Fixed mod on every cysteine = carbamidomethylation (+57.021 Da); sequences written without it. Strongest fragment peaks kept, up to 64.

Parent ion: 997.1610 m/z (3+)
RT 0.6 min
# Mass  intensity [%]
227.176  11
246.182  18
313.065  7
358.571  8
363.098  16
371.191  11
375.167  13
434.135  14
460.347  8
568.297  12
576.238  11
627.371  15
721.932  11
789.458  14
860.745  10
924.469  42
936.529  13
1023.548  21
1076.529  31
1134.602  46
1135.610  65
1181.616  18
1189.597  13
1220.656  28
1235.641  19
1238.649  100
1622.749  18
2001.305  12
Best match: LLGETLGYDNIACSDIGGTSFDM[Oxidation]ALIVK
Reliability: 60%
Other contenders: none of these (confidence 40%)
Neutral mass: 2988.461 Da
Annotation: b10 (1076.529) | b15 (1622.749) | y2 (246.182) | b6 (627.371) | b11 (1189.597) | b2 (227.176)

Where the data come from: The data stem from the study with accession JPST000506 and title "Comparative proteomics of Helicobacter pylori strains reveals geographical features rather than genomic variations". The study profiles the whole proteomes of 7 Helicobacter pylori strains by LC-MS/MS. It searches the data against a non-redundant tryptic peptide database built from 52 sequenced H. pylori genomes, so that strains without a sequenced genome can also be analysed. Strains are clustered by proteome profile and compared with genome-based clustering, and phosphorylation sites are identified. Sample details: organism: Helicobacter pylori. The enzyme used for digestion was trypsin.